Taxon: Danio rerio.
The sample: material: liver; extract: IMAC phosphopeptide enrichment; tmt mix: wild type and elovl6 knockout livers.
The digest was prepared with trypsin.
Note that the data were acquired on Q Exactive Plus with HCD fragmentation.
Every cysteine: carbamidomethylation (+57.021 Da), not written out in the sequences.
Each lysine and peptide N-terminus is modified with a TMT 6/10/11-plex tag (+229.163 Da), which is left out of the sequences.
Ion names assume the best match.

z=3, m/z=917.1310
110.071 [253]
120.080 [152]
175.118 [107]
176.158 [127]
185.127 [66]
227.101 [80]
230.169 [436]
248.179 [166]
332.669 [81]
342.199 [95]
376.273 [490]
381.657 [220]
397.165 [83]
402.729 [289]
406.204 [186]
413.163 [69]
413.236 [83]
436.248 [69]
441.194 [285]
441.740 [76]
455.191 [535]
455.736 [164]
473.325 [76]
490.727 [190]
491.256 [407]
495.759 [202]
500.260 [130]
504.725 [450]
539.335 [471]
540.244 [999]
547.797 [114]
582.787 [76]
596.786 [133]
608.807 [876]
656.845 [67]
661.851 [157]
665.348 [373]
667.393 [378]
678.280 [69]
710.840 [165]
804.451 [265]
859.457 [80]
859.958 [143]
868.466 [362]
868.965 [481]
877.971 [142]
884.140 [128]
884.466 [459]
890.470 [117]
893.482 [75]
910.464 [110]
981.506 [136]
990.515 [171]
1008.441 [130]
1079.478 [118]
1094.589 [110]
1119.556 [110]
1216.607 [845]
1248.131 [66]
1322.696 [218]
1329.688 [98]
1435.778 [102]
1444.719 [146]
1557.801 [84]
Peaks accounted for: y1+ +K (376.273), y2+ +Y (539.335), y3+ +Q (667.393), y4+ +H (804.451), y4++ (402.729), y6+ +GE (990.515), y6++ (495.759), y7+ +E (1119.556), y8+ +P (1216.607), y8++ (608.807), y9+ +L (1329.688), y9++ (665.348), y10+ +D (1444.719), y11+ +I (1557.801), b1+ +S[Phospho] (397.165), b4++ +HNN (381.657), b5++ +F (455.191), b6+ +V (1008.441), b6++ (504.725), b7+ +A (1079.478), b7++ (540.244), b8++ +I (596.786), b10++ +ID (710.840), b2-H3PO4+ (436.248), b4-H3PO4++ (332.669), b5-H3PO4++ (406.204), b6-H3PO4+ (910.464), b6-H3PO4++ (455.736), b7-H3PO4+ (981.506), b7-H3PO4++ (491.256), b8-H3PO4+ (1094.589), b8-H3PO4++ (547.797), b10-H3PO4+ (1322.696), b10-H3PO4++ (661.851), b11-H3PO4+ (1435.778), b14-H3PO4++ (859.958), precursor-H3PO4+++ (884.466), internal-AI (185.127), internal-PE (227.101), internal-IID (342.199), internal-PEGE (413.163), internal-AIID (413.236), internal-PEGEHQ (678.280), immonium H (110.071), immonium F (120.080), tag ion (230.169)
Best match: S[Phospho]HNNFVAIIDLPEGEHQYK
ID confidence: high
PTMs: phosphorylation on S1; Formula: C115[13C]8H188N29[15N]2O38P; Error: +1.2 ppm; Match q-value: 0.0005; Source protein: 5'-AMP-activated protein kinase subunit beta-1b isoform X1 (prkab1b, A0AC58G692); Protein positions: 131-149; Observed mass: 2748.371 Da; Residues whose order the peaks leave open: H2-N4, G14-E15